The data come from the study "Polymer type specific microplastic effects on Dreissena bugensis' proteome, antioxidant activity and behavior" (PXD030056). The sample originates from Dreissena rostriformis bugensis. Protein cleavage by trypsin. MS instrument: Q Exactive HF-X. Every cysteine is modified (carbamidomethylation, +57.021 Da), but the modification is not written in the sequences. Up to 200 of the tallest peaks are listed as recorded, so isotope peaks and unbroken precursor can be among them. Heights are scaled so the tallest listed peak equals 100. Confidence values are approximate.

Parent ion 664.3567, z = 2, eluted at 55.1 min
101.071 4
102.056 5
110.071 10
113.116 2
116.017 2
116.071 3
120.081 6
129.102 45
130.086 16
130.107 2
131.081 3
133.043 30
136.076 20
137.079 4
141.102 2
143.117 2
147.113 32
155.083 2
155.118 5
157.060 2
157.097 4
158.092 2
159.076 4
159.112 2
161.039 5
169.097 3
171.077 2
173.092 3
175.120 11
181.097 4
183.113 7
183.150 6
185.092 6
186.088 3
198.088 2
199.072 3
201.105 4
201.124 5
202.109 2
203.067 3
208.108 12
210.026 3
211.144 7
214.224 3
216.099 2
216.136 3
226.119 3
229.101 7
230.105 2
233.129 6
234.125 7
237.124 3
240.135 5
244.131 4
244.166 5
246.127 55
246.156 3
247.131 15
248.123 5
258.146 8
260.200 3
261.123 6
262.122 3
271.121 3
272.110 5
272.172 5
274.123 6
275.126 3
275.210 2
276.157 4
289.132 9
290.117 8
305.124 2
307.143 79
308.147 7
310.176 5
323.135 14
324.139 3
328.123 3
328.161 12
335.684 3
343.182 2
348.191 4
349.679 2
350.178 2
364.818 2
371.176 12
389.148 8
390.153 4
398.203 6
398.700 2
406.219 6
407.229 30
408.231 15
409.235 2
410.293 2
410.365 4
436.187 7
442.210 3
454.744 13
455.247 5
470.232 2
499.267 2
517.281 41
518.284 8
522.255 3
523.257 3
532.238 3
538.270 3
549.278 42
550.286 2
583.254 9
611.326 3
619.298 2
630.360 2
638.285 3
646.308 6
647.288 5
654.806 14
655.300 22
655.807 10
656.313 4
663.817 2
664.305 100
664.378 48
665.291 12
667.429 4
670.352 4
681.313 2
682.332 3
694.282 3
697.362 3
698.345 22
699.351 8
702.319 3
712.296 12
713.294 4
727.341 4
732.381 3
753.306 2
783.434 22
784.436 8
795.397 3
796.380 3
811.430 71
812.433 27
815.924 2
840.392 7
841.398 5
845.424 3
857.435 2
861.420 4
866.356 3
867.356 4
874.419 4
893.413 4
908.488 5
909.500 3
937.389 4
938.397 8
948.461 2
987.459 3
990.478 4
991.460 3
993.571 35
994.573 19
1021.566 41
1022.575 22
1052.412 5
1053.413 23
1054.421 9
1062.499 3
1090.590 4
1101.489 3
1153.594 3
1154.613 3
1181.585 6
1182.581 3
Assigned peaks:
- y1 +K, 147.113
- y2 +C, 307.143
- y4 +PI, 517.281
- y5 +I, 630.360
- b2 +SP, 185.092
- b4 +ER, 470.232
- b6 +EV, 698.345
- b6++, 349.679
- b7 +I, 811.430
- b7++, 406.219
- b8 +P, 908.488
- b8++, 454.744
- b9 +I, 1021.566
- b10 +C, 1181.585
- y1-H2O, 129.102
- y1-NH3, 130.086
- y2-H2O, 289.132
- y2-NH3, 290.117
- y4-H2O, 499.267
- b6-NH3, 681.313
- a2, 157.097
- a6, 670.352
- a7, 783.434
- a9, 993.571
- int. PIC, 371.176
- E immonium, 102.056
- C(cam) immonium, 133.043
- y1-H2O M+1, 130.107
- y2 M+1, 308.147
- b8++ M+1, 455.247
- y4 M+1, 518.284
- b6 M+1, 699.351
- a7 M+1, 784.436
- b7 M+1, 812.433
- a9 M+1, 994.573
- b9 M+1, 1022.575
- b10 M+1, 1182.581
Peptide call: SPEREVIPICK (0.99)
Formula: C57H98N16O18S | Mass error: +1.7 ppm | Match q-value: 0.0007 | Neutral mass: 1326.699 Da | Order not shown by the fragments: S1-P2, E3-R4, E5-V6
Probably mixed in: CLDANDDDPYK (2+, m/z 663.27): b2 274.123, y2 310.176, b3 389.148, y3 407.229, y4 522.255, y7 866.356, y8 937.389, y9 1052.412